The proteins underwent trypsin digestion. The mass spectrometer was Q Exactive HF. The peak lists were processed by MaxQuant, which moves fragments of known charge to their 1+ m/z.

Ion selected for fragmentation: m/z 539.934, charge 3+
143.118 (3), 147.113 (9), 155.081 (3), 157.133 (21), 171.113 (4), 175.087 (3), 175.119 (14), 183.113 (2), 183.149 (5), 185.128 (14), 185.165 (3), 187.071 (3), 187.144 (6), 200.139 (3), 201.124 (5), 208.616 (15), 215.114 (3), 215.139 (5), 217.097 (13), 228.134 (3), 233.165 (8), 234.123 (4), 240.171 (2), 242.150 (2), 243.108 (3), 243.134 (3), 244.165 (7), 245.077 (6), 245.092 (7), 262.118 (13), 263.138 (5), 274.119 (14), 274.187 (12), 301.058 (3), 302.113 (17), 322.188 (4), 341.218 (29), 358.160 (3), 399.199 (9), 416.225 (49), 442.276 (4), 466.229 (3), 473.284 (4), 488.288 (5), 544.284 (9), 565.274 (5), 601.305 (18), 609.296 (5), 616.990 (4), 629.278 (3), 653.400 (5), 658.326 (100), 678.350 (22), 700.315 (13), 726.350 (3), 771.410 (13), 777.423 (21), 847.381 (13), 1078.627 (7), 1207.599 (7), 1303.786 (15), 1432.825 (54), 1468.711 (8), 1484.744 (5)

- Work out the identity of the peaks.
  y1 +R: 175.119
y4 +PGS: 416.225
y4++: 208.616
y6 +GA: 544.284
y7 +G: 601.305
y8 +G: 658.326
y9 +L: 771.410
b6: 629.278
b7 +A: 700.315
b8 +F: 847.381
y4-NH3: 399.199
internal LGG: 228.134
internal GGGA: 243.108
internal DEL: 358.160

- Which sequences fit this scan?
  AADELEAFLGGGAPGSR (firm, 99%)

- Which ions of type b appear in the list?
  b6, b7 and b8.

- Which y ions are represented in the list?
  y1, y4, y6, y7, y8 and y9.

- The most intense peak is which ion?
  The peak at m/z 658.326 is y8: the last 8 residues (GGGAPGSR), charge 1+.

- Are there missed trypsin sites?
  The peptide contains none.